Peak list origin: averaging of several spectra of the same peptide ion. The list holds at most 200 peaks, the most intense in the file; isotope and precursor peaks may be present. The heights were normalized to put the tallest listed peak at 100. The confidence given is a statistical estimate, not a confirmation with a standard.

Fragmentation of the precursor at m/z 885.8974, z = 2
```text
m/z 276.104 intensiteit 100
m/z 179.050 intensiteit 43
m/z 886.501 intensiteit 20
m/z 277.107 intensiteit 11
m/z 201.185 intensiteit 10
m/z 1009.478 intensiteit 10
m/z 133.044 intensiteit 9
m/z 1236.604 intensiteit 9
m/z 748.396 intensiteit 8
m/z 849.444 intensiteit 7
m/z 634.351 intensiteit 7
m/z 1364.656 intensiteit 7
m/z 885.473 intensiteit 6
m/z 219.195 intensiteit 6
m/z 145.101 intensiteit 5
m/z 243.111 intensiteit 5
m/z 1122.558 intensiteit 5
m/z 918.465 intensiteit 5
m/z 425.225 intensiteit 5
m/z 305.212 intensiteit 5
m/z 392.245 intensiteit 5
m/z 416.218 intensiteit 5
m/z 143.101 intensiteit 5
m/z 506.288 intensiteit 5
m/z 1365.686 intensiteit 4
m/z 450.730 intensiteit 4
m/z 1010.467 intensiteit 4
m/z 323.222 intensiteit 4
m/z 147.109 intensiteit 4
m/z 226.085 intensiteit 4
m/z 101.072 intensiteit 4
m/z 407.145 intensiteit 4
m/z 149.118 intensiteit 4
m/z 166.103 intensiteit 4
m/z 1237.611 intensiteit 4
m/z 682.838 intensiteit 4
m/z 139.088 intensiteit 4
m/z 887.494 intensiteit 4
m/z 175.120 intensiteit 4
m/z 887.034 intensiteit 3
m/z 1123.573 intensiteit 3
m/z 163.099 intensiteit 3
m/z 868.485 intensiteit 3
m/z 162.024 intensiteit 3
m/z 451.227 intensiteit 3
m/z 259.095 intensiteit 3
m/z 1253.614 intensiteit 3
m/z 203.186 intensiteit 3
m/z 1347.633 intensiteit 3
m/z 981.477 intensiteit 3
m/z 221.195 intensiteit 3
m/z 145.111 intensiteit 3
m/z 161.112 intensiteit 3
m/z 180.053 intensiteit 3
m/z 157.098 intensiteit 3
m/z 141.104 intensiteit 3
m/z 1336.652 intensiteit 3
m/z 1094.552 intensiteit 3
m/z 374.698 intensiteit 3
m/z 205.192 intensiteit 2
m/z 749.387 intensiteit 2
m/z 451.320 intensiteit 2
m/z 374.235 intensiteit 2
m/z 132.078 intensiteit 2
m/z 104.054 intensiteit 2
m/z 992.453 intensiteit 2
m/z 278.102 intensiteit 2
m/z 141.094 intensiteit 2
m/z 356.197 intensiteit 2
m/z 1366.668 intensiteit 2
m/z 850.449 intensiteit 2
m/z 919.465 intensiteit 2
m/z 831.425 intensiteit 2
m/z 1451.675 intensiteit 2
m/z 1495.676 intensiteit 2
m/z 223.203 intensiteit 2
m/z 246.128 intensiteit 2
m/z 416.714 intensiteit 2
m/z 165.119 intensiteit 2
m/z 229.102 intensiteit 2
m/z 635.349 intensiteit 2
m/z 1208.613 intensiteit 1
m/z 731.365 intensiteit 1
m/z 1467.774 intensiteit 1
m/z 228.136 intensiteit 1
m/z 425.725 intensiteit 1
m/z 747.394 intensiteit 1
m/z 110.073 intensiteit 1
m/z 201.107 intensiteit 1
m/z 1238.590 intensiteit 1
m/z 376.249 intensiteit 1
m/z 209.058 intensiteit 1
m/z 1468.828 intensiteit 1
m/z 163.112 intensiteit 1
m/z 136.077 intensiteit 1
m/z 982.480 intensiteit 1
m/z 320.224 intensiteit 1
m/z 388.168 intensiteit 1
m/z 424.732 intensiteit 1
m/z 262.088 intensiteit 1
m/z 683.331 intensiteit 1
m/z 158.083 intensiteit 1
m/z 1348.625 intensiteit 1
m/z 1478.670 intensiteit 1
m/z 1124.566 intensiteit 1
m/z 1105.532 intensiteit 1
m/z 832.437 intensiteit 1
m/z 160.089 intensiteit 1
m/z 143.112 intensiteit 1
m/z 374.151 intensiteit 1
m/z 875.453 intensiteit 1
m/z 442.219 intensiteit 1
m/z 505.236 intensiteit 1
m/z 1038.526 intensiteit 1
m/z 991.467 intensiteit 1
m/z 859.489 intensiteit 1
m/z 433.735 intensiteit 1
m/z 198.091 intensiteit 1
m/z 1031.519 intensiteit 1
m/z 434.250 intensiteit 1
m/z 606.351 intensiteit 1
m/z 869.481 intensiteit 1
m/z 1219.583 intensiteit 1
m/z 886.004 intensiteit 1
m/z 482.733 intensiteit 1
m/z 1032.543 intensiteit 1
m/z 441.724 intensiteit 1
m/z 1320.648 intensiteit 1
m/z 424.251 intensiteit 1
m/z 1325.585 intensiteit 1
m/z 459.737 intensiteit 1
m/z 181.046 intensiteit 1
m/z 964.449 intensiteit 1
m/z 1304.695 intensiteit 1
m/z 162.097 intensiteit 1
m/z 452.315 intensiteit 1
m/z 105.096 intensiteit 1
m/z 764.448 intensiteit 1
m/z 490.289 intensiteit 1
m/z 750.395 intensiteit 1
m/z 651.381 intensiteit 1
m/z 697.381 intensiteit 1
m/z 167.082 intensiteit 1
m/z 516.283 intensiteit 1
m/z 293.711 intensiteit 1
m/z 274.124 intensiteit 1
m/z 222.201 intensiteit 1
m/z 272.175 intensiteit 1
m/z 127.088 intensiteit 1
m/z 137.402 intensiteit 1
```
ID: [+304.2054]-SNQNTC[+57.0215]INQMPC[+57.0215] - near certain, 99%
PTMs: an iTRAQ 8-plex tag on the N-terminus, carbamidomethylation on C6 and carbamidomethylation on C12; Explained intensity: 58%; Protein match: DNA-directed RNA polymerase subunit beta (rpoB, P0A8V2); Location: 759-770; Protein's organism: Escherichia coli; Residues whose order the peaks leave open: none
Marked peaks:
179.05: y1+
276.10: y2+
407.15: y3+
392.25: b1+
506.29: b2+
634.35: b3+
748.40: b4+
849.44: b5+
1009.48: b6+
1122.56: b7+
1236.60: b8+
1364.66: b9+
731.37: b4-NH3+
831.43: b5-H2O+
991.47: b6-H2O+
992.45: b6-NH3+
1105.53: b7-NH3+
1219.58: b8-NH3+
1347.63: b9-NH3+
1478.67: b10-NH3+
606.35: a3+
981.48: a6+
1094.55: a7+
1208.61: a8+
1336.65: a9+
201.11: int(MP-CO)
228.14: int(IN)
229.10: int(MP)
243.11: int(NQ)
246.13: int(C[+57.0215]I-CO)
262.09: int(TC[+57.0215])
274.12: int(C[+57.0215]I)
356.20: int(INQ)
374.15: int(NQM)
388.17: int(C[+57.0215]IN)
101.07: imm Q
104.05: imm M
133.04: imm C(cam)
305.21: tag ion
180.05: y1+ 13C
277.11: y2+ 13C
635.35: b3+ 13C
749.39: b4+ 13C
750.40: b4+ 13C2
832.44: b5-H2O+ 13C
850.45: b5+ 13C
982.48: a6+ 13C
1010.47: b6+ 13C
1123.57: b7+ 13C
1124.57: b7+ 13C2
1237.61: b8+ 13C
1348.63: b9-NH3+ 13C

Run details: Biological source: Escherichia coli. The peptide ions were fragmented by HCD.